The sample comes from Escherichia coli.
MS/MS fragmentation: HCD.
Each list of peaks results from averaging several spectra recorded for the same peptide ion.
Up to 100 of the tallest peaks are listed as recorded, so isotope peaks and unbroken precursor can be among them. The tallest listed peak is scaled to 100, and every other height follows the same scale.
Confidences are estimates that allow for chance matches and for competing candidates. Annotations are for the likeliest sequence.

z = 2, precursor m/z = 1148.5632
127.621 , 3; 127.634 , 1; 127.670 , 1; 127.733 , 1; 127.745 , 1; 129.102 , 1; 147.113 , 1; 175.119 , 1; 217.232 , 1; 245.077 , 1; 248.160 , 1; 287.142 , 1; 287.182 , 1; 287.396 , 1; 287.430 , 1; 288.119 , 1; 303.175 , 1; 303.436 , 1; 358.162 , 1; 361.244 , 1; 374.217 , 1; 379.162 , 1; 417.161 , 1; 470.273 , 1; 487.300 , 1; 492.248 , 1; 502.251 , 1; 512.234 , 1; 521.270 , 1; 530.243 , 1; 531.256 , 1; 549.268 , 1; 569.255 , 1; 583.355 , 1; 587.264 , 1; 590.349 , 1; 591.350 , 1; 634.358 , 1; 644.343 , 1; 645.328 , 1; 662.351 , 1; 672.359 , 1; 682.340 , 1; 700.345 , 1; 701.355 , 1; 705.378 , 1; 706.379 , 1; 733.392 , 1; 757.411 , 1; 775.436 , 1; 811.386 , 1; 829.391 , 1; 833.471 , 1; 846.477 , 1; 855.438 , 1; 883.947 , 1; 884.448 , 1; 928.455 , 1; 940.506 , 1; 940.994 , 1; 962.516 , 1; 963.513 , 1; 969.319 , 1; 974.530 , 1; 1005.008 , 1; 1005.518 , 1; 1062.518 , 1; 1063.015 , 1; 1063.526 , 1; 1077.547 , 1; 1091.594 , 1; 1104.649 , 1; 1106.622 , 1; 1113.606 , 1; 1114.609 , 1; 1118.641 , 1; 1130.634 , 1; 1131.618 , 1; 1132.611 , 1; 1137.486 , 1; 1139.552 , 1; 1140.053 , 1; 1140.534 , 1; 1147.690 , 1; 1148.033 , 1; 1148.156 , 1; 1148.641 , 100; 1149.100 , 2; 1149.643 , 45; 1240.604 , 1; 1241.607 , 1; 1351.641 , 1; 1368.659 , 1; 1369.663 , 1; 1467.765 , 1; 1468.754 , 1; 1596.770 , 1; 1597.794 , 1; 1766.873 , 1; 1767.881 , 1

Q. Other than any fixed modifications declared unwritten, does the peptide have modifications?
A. Yes. The peptide carries the following: deamidation on N15.

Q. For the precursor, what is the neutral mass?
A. The calculation (m/z − 1.00728) × 2 returns 2295.112 Da.

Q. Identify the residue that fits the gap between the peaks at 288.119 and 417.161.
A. Here the gap is 129.042, a match for glutamate (E) with its residue mass of 129.043.

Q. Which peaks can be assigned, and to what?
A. y1 +K (147.113); y2 +T (248.160); y3 +I (361.244); y6 +GTA (590.349); y7 +N[Deamidated] (705.378); y8 +K (833.471); y9 +E (962.516); y10 +D (1077.547); y11 +Y (1240.604); y12 +Q (1368.659); y14 +EV (1596.770); y15²⁺ +I (855.438); y16 +G (1766.873); y16²⁺ (883.947); y18²⁺ +EL (1005.008); y19²⁺ +D (1062.518); b3 +TAD (288.119); b4 +E (417.161); b5 +L (530.243); b6 +G (587.264); b7 +I (700.345); b8 +E (829.391); b9 +V (928.455); y1-H2O (129.102); y12-NH3 (1351.641); b5-H2O (512.234); b6-H2O (569.255); b7-H2O (682.340); b8-H2O (811.386); a5 (502.251); a7 (672.359); parent-H2O²⁺ (1139.552); int DEL (358.162); y6+i (591.350); b7+i (701.355); y7+i (706.379); y16²⁺+i (884.448); y9+i (963.513); y18²⁺+i (1005.518); y19²⁺+i (1063.015); y19²⁺+2i (1063.526); parent-H2O²⁺+i (1140.053); y11+i (1241.607); y12+i (1369.663); y14+i (1597.794); y16+i (1767.881)

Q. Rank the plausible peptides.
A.
1. TADELGIEVQYDEKN[Deamidated]GTAITK [99%]

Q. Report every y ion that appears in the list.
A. y1, y2, y3, y6, y7, y8, y9, y10, y11, y12, y14, y15, y16, y18 and y19.

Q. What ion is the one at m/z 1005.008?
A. It is y18²⁺ at m/z 1005.008: the last 18 residues (ELGIEVQYDEKNGTAITK), charge 2+.